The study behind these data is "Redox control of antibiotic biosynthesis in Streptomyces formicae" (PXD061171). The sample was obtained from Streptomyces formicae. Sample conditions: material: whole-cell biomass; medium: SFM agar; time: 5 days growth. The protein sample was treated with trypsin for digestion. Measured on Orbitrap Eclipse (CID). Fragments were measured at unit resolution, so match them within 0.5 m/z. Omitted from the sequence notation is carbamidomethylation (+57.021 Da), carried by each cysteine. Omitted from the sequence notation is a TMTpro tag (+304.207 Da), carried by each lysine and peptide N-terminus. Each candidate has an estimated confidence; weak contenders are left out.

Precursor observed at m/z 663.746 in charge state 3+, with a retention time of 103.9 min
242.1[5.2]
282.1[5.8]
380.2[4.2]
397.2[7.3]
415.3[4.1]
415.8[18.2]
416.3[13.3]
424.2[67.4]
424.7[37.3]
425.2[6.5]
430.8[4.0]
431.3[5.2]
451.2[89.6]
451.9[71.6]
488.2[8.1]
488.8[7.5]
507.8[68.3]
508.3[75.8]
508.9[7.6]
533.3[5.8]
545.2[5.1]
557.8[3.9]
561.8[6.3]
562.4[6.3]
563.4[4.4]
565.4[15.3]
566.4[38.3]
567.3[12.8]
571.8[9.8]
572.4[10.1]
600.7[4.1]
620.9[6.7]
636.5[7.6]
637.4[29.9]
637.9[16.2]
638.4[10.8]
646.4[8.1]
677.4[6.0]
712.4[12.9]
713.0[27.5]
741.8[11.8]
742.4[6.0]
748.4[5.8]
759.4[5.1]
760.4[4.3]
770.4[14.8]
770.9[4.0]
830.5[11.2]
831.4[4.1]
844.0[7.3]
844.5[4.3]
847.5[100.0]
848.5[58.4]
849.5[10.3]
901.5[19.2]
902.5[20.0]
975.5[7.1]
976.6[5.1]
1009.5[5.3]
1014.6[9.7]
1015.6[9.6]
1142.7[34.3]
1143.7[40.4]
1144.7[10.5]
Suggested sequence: LDLIAALQPLADK [99%]
Monoisotopic mass: 1988.2167 Da; Matched intensity: 53%; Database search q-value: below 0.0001; From protein: DNA replication and repair protein RecF (recF, A0A291QC93); Position in protein: 203-215; Order not shown by the fragments: L1-D2, P9-L10
Labelled peaks:
847.5 → y5
451.2 → y1 or b6^2
508.3 → b7^2
424.2 → y5^2
848.5 → y5 13C
566.4 → y2
1142.7 → b8
637.4 → y3
901.5 → b6
770.4 → b12^2
712.4 → b11^2
567.3 → y2 13C
830.5 → b5 or y5-NH3
1014.6 → b7
488.2 → y6^2
646.4 → b3
975.5 → y6
533.3 → b2
976.6 → y6 13C
759.4 → b4